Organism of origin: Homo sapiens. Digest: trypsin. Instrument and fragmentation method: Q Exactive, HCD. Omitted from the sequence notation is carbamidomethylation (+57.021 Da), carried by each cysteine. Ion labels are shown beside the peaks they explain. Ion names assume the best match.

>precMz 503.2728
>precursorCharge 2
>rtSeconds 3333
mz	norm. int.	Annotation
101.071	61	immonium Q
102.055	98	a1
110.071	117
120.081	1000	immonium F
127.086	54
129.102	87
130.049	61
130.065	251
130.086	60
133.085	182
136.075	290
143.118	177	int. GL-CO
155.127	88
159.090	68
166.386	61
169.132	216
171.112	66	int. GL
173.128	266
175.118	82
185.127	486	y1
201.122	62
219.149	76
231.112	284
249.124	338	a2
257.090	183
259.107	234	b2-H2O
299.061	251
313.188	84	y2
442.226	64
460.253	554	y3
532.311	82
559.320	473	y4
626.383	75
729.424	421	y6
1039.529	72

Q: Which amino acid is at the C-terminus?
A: Arginine, i.e. R.

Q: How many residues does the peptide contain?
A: Residues: 8.

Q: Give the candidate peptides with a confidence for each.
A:
- EFGLVFQR(+10.01) - 99%

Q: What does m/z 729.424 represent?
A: The ion observed at m/z 729.424 is y6. It represents the last 6 residues (GLVFQR), charge 1+.